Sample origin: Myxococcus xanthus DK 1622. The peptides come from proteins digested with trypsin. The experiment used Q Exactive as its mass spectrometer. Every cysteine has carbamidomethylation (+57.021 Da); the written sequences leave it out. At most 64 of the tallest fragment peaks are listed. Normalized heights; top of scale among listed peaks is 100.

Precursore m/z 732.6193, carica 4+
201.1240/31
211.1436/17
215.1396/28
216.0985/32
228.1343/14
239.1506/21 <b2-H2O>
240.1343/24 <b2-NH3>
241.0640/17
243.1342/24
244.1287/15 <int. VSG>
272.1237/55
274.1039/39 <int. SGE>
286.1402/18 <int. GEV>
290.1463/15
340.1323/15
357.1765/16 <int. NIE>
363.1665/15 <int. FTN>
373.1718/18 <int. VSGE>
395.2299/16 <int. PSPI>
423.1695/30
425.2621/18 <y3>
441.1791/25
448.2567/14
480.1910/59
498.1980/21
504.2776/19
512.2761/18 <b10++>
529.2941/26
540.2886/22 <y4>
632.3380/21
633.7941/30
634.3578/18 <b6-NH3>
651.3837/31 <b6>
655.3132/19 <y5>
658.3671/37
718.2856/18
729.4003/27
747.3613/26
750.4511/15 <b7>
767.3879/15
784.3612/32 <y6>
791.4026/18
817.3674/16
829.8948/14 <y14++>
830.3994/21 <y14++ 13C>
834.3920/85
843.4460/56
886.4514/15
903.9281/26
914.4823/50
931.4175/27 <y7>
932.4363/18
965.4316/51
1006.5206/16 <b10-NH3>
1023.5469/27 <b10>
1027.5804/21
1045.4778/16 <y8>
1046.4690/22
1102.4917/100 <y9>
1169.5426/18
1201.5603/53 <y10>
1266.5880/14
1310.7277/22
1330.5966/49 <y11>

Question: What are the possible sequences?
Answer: {"QKPSPIVSGEVFTNIEVGNFEDDLHR": "near certain"}

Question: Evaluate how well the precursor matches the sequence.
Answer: The calculated value is m/z 732.6188, and the resulting error is +0.7 ppm.

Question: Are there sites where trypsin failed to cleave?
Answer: Count: 0.

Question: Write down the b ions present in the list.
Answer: b6, b7 and b10.

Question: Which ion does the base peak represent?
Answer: m/z 1102.4917 is identified as y9, representing the last 9 residues (GNFEDDLHR), charge 1+.